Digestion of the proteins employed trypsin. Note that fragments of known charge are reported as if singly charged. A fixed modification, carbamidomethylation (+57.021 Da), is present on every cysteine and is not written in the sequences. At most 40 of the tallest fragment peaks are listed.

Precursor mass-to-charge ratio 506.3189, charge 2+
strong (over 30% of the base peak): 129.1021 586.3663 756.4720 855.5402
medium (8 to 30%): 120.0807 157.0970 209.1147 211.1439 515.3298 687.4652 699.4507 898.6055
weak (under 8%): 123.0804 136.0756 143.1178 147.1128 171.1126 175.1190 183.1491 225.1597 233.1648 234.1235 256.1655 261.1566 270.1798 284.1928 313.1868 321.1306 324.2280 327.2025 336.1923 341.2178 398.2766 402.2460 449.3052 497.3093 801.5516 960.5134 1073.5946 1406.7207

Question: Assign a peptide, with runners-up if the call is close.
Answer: GVVGLALNLR 0.99

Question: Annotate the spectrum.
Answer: {"y1": 175.1190, "y3": 402.2460, "y4": 515.3298, "y5": 586.3663, "y6": 699.4507, "y7": 756.4720, "y8": 855.5402, "b2": 157.0970, "b3": 256.1655, "b4": 313.1868, "b6": 497.3093, "a2": 129.1021, "internal GL-CO": 143.1178, "internal GL": 171.1126, "internal VGL": 270.1798, "internal LNL": 341.2178}

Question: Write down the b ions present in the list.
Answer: b2, b3, b4 and b6.

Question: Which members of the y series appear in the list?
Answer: y1, y3, y4, y5, y6, y7 and y8.

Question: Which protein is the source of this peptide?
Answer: Photosystem II D2 protein (psbD, Q3C1I4, Nicotiana sylvestris), residues 286 to 295; it is shared, with other genes numbering 1.

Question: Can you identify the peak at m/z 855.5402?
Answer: You are looking at y8 at m/z 855.5402, which corresponds to the last 8 residues (VGLALNLR), charge 1+.